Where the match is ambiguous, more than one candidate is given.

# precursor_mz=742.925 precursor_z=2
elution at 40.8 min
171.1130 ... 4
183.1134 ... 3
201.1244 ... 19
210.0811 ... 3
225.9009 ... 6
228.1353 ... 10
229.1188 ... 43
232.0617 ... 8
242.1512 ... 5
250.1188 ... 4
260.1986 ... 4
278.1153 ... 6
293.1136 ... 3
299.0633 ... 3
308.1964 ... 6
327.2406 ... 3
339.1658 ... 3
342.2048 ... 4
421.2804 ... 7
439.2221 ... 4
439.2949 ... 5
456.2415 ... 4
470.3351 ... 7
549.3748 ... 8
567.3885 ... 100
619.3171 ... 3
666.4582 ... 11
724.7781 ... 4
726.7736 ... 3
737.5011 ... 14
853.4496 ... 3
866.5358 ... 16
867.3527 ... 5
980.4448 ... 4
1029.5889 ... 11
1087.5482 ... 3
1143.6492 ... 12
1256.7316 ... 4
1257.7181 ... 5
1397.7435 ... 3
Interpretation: VEINYEAVPPLLK (prob. 99%)
Calculated monoisotopic mass: 1483.8286 Da | Bond coverage: 9 of 12 | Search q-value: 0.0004 | Precursor neutral mass: 1483.835 Da | Residues whose order the peaks leave open: V1-E2, P10-L11, L12-K13
Annotation: 171.1130 [internal-AV]; 201.1244 [a2+]; 228.1353 [internal-IN]; 229.1188 [b2+]; 250.1188 [internal-NY-CO]; 260.1986 [y2+]; 278.1153 [internal-NY]; 293.1136 [internal-YE]; 308.1964 [internal-PPL]; 342.2048 [b3+]; 421.2804 [internal-PPLL]; 439.2221 [b4-NH3+]; 456.2415 [b4+]; 470.3351 [y4+]; 567.3885 [y5+]; 619.3171 [b5+]; 666.4582 [y6+]; 737.5011 [y7+]; 866.5358 [y8+]; 1029.5889 [y9+]; 1143.6492 [y10+]; 1256.7316 [y11+]

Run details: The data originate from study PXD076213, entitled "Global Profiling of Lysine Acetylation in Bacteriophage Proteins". Enzymatic digestion was performed using trypsin. Fragmentation was carried out by HCD, with Q Exactive HF as the instrument.